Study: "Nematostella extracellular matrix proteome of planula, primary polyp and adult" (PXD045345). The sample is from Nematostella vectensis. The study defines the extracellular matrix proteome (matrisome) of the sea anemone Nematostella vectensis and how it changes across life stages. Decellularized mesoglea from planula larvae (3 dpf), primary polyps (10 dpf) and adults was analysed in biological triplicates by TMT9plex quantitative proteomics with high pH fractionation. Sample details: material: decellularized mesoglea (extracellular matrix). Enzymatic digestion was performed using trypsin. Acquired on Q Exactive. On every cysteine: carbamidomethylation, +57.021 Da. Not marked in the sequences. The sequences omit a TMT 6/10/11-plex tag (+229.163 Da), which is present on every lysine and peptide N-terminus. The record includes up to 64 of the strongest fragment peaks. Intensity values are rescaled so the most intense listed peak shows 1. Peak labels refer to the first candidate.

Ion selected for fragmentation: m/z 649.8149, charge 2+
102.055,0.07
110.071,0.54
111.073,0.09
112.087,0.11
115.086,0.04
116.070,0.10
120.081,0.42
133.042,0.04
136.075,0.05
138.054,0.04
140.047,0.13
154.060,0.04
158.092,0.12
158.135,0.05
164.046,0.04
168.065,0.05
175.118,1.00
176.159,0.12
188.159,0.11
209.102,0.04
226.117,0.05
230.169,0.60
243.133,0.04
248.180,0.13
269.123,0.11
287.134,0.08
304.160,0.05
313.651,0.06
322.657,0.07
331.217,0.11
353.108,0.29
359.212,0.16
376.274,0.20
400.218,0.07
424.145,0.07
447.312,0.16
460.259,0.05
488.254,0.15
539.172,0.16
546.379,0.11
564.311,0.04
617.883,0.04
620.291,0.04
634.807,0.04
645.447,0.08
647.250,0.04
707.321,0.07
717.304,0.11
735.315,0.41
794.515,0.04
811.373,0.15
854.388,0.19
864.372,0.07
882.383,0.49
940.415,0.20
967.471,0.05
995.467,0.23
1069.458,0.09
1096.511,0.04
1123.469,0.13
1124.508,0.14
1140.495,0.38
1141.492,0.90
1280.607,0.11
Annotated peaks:
y1 +R: 175.118
y2 +E: 304.160
y4 +FL: 564.311
y6 +CS: 811.373
y7 +E: 940.415
b1 +E: 359.212
b2 +E: 488.254
b4 +CS: 735.315
b5 +F: 882.383
b6 +L: 995.467
b7 +E: 1124.508
y1-NH3: 158.092
y2-NH3: 287.134
y3-NH3: 400.218
b4-H2O: 717.304
b5-H2O: 864.372
a1: 331.217
a2: 460.259
a3: 620.291
a4: 707.321
a5: 854.388
a6: 967.471
a7: 1096.511
LE internal: 243.133
imm E: 102.055
imm R-NH3: 112.087
imm F: 120.081
imm C(cam): 133.042
intact tag: 230.169
Match: EECSFLER
Confidence in the match: 0.99
Formula: C52[13C]4H88N13[15N]O19S | Calculated mass: 1297.6175 Da | Mass error: -1.8 ppm | Cleavages seen: 6 of 7 | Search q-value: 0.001 | From protein: RNA-splicing ligase RtcB homolog (v1g198406, A7RKF6) | Location: 7-14 | Taxon: Nematostella vectensis | Precursor neutral mass: 1297.615 Da